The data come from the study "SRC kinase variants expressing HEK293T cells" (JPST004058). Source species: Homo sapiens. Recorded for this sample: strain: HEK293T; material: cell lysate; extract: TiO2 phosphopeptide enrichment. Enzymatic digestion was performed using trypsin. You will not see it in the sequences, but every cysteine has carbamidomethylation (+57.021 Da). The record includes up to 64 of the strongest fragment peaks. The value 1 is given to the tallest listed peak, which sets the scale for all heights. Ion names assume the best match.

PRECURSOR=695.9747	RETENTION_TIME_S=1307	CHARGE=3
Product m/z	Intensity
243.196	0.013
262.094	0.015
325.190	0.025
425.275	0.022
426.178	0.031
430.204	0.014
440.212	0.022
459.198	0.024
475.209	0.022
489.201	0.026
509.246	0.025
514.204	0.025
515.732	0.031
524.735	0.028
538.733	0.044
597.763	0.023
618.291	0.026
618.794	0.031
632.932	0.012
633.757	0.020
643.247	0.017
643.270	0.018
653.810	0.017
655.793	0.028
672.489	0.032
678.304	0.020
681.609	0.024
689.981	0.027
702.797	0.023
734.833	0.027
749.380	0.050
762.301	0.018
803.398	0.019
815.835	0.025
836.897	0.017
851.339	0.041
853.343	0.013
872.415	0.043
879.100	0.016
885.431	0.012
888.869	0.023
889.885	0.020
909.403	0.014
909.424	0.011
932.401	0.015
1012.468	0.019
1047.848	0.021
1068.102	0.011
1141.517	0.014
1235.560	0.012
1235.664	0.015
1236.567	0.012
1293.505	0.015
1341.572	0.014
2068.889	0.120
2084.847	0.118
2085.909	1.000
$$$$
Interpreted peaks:
m/z 749.380: y6
m/z 909.424: y7 +C
m/z 1235.560: y10 +PQT
m/z 618.291: y10++
m/z 653.810: y11++ +A
m/z 836.897: y14++ +TQH
m/z 872.415: y15++ +A
m/z 643.247: b5
m/z 851.339: b7 +HA
m/z 426.178: b7++
m/z 538.733: b9++ +PQ
m/z 888.869: b15++
m/z 762.301: b6-H2O
m/z 689.981: parent-H2O+++
m/z 2085.909: parent
m/z 618.794: y10++ iso1
m/z 1236.567: y10 iso1
Proposed peptides:
1. VY(+79.97)ATQHAPQTCPVQDYK 99%
Molecular formula: C88H133N24O31PS
Calculated monoisotopic mass: 2084.9027 Da
Matched intensity: 59%
Species: Homo sapiens
Precursor neutral mass: 2084.902 Da
Order taken from the database: V1-Y2, T4-Q5, P8-Q9, P12-D15, Y16-K17